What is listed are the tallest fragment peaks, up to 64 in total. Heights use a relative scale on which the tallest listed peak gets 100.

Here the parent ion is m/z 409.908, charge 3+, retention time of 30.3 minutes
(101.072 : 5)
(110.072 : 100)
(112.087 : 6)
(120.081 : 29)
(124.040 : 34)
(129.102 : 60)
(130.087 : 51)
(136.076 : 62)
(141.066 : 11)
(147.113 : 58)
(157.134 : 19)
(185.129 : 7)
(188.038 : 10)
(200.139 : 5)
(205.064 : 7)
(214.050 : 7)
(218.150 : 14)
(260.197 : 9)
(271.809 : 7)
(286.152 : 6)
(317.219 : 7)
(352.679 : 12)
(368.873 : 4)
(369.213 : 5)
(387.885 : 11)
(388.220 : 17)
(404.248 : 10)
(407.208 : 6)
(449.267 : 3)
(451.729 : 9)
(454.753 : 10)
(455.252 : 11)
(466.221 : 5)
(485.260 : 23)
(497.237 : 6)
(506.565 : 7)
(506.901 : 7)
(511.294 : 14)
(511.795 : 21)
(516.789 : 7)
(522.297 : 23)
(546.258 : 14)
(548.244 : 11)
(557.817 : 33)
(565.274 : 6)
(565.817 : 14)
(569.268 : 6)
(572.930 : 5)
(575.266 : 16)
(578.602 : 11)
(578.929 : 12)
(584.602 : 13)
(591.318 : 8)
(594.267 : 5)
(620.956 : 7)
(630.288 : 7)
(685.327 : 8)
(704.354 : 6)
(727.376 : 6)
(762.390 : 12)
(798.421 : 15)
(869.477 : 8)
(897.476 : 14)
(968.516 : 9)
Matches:
1. LAQERAEIVAK (99%)
Modified residues: none; Formula: C53H94N16O17; Calculated monoisotopic mass: 1226.6983 Da; Share of listed intensity explained: 30%; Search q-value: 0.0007; From protein: USP6 N-terminal-like protein (Usp6nl, Q80XC3); Protein's organism: Mus musculus; Stretches of unproven order: Q3-I8
Annotated peaks:
* 101.072 = immonium Q
* 112.087 = immonium R-NH3
* 129.102 = y1-H2O
* 130.087 = y1-NH3
* 147.113 = y1
* 157.134 = a2
* 185.129 = b2
* 200.139 = y2-H2O
* 218.150 = y2
* 317.219 = y3
* 449.267 = y8-H2O^2
* 522.297 = y9^2
* 557.817 = y10^2

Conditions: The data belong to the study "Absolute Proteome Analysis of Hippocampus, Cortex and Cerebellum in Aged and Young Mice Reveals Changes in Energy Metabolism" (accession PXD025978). Species: Mus musculus. Protease: trypsin. Acquisition: HCD on Q Exactive HF.